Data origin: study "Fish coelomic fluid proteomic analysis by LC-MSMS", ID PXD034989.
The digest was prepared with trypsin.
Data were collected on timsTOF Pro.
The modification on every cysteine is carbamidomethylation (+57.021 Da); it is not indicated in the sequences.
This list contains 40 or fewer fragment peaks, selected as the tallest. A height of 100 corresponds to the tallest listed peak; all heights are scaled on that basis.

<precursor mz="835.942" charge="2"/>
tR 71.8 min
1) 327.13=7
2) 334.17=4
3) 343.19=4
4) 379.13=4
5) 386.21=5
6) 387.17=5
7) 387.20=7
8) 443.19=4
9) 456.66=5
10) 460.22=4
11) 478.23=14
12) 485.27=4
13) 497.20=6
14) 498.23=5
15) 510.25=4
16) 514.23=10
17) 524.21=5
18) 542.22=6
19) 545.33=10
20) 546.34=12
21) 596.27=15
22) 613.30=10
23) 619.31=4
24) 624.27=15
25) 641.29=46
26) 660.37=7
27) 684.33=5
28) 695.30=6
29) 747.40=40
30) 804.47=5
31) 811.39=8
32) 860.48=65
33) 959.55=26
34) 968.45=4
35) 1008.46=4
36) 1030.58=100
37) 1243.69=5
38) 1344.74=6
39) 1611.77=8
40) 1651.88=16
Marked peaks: y5 545.33, y6 660.37, y7 747.40, y8 860.48, y9 959.55, y10 1030.58, y12 1243.69, y13 1344.74, b2 327.13, b4 542.22, b5 641.29, b7 811.39, b4-H2O 524.21, b5-NH3 624.27, b6-NH3 695.30, a4 514.23, a5 613.30
Top candidate: YYTNVAVISDIGISR, 99%
Formula: C75H119N19O24; Monoisotopic mass: 1669.8675 Da; Bonds covered: 9 of 14; Neutral mass: 1669.869 Da